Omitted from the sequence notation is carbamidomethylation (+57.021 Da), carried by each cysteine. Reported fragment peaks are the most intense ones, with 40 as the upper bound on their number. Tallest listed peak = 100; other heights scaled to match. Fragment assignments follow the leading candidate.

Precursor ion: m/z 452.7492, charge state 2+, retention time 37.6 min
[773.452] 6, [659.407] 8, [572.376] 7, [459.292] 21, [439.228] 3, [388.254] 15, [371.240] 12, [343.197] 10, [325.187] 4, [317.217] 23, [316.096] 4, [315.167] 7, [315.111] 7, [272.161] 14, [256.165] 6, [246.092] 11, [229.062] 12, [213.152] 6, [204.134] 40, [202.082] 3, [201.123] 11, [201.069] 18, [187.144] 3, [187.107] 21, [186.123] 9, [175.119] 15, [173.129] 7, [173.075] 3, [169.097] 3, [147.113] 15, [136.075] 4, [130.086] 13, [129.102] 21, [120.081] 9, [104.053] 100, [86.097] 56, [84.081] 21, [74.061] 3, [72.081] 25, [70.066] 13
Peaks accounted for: {"imm(K-NH3)": 84.081, "imm(L/I)": 86.097, "imm(M)": 104.053, "y(1)-H2O": 129.102, "y(1)-NH3": 130.086, "y(1)": 147.113, "int. SL-CO": 173.129, "y(2)-H2O": 186.123, "y(2)-NH3": 187.107, "int. SL": 201.123, "int. NS": 202.082, "y(2)": 204.134, "b(2)-NH3": 229.062, "b(2)": 246.092, "int. LAA": 256.165, "int. SLA": 272.161, "b(3)-H2O": 315.111, "int. NSL": 315.167, "b(3)-NH3": 316.096, "y(3)": 317.217, "int. SLAA": 343.197, "y(4)": 388.254, "y(5)": 459.292, "y(6)": 572.376, "y(7)": 659.407, "y(8)": 773.452}
Assignment: MNSLAALGK (prob. 99%)
Matched intensity: 79%
Bond coverage: 8 of 8
Source protein: Probable fructose-bisphosphate aldolase class 1 (SAMN04488557_0846, A0A1I7MZJ4)
Location: 327-335

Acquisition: The analysed material came from Hyphomicrobium sp. MC8b. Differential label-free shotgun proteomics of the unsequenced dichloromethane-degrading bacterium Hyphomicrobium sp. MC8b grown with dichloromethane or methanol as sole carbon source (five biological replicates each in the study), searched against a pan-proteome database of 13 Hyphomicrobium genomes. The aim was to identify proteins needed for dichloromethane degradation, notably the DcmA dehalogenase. Conditions of this sample: strain: MC8b; material: cells; medium: mineral minimal medium; time: exponential phase; genome: PRJEB40967. Cleaved with trypsin. Source instrument: Q Exactive HF.